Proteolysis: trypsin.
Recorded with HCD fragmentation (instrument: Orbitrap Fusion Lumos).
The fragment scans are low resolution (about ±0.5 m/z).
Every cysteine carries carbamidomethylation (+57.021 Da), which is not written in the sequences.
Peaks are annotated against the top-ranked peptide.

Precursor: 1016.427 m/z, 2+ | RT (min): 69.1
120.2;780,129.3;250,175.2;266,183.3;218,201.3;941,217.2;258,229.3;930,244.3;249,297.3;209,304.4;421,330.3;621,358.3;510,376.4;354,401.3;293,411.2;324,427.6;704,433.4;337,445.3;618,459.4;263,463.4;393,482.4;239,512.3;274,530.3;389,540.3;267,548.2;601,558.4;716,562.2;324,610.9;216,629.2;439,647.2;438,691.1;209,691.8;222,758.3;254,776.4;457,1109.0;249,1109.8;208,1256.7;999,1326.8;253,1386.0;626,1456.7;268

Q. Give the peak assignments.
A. y1 (175.2), y2 (304.4), y3 (433.4), y4 (562.2), y9 (1256.7), y9 2+ (629.2), y10 (1386.0), y11 (1456.7), b2 (229.3), b3 (376.4), b4 (463.4), b6 (647.2), b7 (776.4), b3-H2O (358.3), b4-H2O (445.3), b5-H2O (558.4), a2 (201.3), imm F (120.2)

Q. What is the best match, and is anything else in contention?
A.
- EVFSLAEFCEEEEEER	0.99